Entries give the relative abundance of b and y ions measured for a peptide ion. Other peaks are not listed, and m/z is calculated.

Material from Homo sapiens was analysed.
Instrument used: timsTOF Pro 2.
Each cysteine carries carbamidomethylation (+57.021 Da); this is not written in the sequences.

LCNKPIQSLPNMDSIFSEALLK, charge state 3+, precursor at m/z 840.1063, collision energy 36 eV
373.281 <38> = y3+
404.234 <67> = y7++
427.731 <51> = b7++
444.318 <39> = y4+
471.247 <43> = b8++
516.260 <25> = b4+
527.789 <39> = b9++
561.806 <36> = y10++
573.361 <54> = y5+
576.316 <33> = b10++
613.313 <31> = b5+
633.337 <49> = b11++
660.393 <48> = y6+
698.857 <34> = b12++
726.397 <28> = b6+
732.874 <100> = y13++
756.371 <7> = b13++
789.416 <30> = y14++
799.887 <35> = b14++
807.461 <66> = y7+
832.932 <37> = y15++
854.455 <25> = b7+
856.429 <22> = b15++
920.545 <51> = y8+
941.487 <56> = b8+
1002.030 <31> = y18++
1007.577 <20> = y9+
1054.571 <74> = b9+
1066.077 <30> = y19++
1073.519 <41> = b19++
1122.604 <19> = y10+
1123.099 <37> = y20++
1130.061 <35> = b20++
1253.645 <20> = y11+
1464.740 <22> = y13+

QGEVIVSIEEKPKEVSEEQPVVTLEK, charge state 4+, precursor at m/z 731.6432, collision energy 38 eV
276.155 <40> = y2+
315.130 <31> = b3+
393.242 <45> = y7++
414.198 <31> = b4+
490.287 <27> = y4+
527.282 <32> = b5+
589.356 <19> = y5+
626.351 <47> = b6+
688.424 <25> = y6+
713.383 <17> = b7+
785.477 <100> = y7+
807.933 <65> = y14++
833.457 <35> = b15++
856.459 <32> = y15++
876.973 <29> = b16++
913.535 <40> = y8+
920.507 <34> = y16++
941.494 <19> = b17++
955.509 <27> = b9+
1006.015 <33> = b18++
1042.578 <25> = y9+
1149.607 <28> = y20++
1168.105 <17> = b21++
1171.620 <19> = y10+
1199.142 <19> = y21++
1258.652 <8> = y11+

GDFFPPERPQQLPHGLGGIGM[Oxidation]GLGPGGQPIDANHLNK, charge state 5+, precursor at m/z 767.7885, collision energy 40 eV
320.124 <80> = b3+
374.240 <54> = y3+
467.193 <50> = b4+
680.852 <100> = y13++
696.379 <39> = y6+
709.363 <39> = y14++
755.378 <6> = b13++
794.416 <49> = y16++
811.406 <36> = y7+
924.490 <55> = y8+
946.442 <34> = b8+
965.982 <54> = b18++
1010.007 <43> = y21++
1021.543 <55> = y9+
1022.524 <44> = b19++
1051.034 <57> = b20++
1153.063 <39> = b22++
1206.623 <6> = y11+
1412.696 <30> = b12+

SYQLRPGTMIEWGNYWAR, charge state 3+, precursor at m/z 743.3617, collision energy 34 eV
246.156 <10> = y2+
251.103 <15> = b2+
324.677 <14> = b5++
379.161 <6> = b3+
432.235 <9> = y3+
452.238 <11> = b8++
476.725 <26> = y7++
492.245 <9> = b4+
517.758 <12> = b9++
541.246 <12> = y8++
574.300 <16> = b10++
595.299 <12> = y4+
597.788 <14> = y9++
638.821 <13> = b11++
648.346 <34> = b5+
663.308 <19> = y10++
709.342 <38> = y5+
731.861 <24> = b12++
745.399 <13> = b6+
760.372 <18> = b13++
766.363 <100> = y6+
790.869 <23> = y13++
802.421 <8> = b7+
817.393 <14> = b14++
868.920 <19> = y14++
898.925 <10> = b15++
903.468 <21> = b8+
925.462 <21> = y15++
952.442 <42> = y7+
989.491 <24> = y16++
991.965 <13> = b16++
1027.483 <12> = b17++
1034.509 <58> = b9+
1071.023 <10> = y17++
1081.485 <39> = y8+
1147.593 <20> = b10+
1194.569 <15> = y9+
1276.635 <13> = b11+
1462.715 <1> = b12+

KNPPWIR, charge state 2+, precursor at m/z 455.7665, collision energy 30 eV
288.203 <33> = y2+
474.282 <22> = y3+
571.335 <30> = y4+
668.388 <100> = y5+
782.431 <51> = y6+

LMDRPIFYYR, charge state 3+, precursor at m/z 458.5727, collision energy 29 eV
338.182 <18> = y2+
360.159 <3> = b3+
381.203 <19> = y5++
429.729 <42> = y6++
501.246 <27> = y3+
507.780 <50> = y7++
516.260 <12> = b4+
565.293 <55> = y8++
613.313 <22> = b5+
630.813 <100> = y9++
648.314 <38> = y4+
726.397 <16> = b6+
761.398 <24> = y5+
858.451 <38> = y6+
873.465 <22> = b7+

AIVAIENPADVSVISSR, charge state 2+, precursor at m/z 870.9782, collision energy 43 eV
185.128 <2> = b2+
262.151 <1> = y2+
284.197 <10> = b3+
349.183 <4> = y3+
355.234 <76> = b4+
462.267 <16> = y4+
468.318 <22> = b5+
561.336 <6> = y5+
597.361 <22> = b6+
648.367 <23> = y6+
711.404 <19> = b7+
747.436 <16> = y7+
808.456 <4> = b8+
862.463 <16> = y8+
879.493 <4> = b9+
933.500 <9> = y9+
994.520 <3> = b10+
1030.553 <100> = y10+
1093.589 <4> = b11+
1144.596 <40> = y11+
1180.621 <1> = b12+
1273.638 <27> = y12+
1279.689 <1> = b13+
1386.722 <10> = y13+
1392.773 <1> = b14+
1457.759 <4> = y14+
1479.805 <1> = b15+
1556.828 <1> = y15+

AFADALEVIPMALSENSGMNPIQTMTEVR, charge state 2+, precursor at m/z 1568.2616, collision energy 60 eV
274.187 <97> = y2+
504.278 <72> = y4+
635.318 <59> = y5+
718.341 <74> = b7+
736.366 <49> = y6+
817.409 <100> = b8+
930.493 <72> = b9+
1074.561 <87> = y9+
1188.604 <53> = y10+
1229.623 <10> = b12+
1342.708 <34> = b13+
1376.666 <43> = y12+
1429.740 <10> = b14+

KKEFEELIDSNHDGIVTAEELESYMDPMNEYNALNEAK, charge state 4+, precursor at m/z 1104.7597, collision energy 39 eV
347.193 <73> = y3+
461.235 <48> = y4+
566.798 <49> = b9++
574.320 <52> = y5+
645.357 <13> = y6+
697.324 <100> = y12++
754.838 <55> = y13++
759.400 <51> = y7+
901.890 <57> = y15++
922.463 <12> = y8+
1014.008 <46> = b18++
1078.529 <30> = b19++
1143.050 <61> = b20++
1165.548 <31> = y10+
1264.114 <27> = b22++
1281.554 <31> = y22++
1333.663 <5> = b11+
1389.161 <63> = b24++
1393.642 <32> = y12+
1508.669 <28> = y13+

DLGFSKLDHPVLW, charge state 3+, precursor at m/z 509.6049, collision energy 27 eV
286.140 <66> = b3+
318.181 <40> = y2+
507.256 <71> = b9++
514.302 <36> = y4+
547.803 <52> = y9++
555.783 <45> = b10++
605.317 <100> = b11++
621.338 <33> = y10++
648.335 <23> = b6+
649.848 <97> = y11++
651.361 <16> = y5+
661.859 <33> = b12++
876.446 <34> = b8+
879.472 <28> = y7+
1007.567 <31> = y8+
1013.505 <52> = b9+

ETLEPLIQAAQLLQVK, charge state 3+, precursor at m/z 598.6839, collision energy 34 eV
246.181 <42> = y2+
344.182 <59> = b3+
374.240 <6> = y3+
473.224 <36> = b4+
487.324 <100> = y4+
570.277 <42> = b5+
600.408 <53> = y5+
683.361 <38> = b6+
728.466 <47> = y6+
796.445 <25> = b7+
799.504 <39> = y7+
870.541 <18> = y8+
924.504 <30> = b8+
998.599 <58> = y9+

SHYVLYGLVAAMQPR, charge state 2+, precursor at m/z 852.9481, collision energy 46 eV
388.162 <56> = b3+
487.230 <100> = b4+
531.271 <51> = y4+
600.314 <47> = b5+
602.308 <7> = y5+
673.345 <39> = y6+
772.413 <58> = y7+
885.497 <14> = y8+
942.519 <22> = y9+
1032.551 <49> = b9+
1103.588 <28> = b10+
1105.582 <29> = y10+
1218.666 <38> = y11+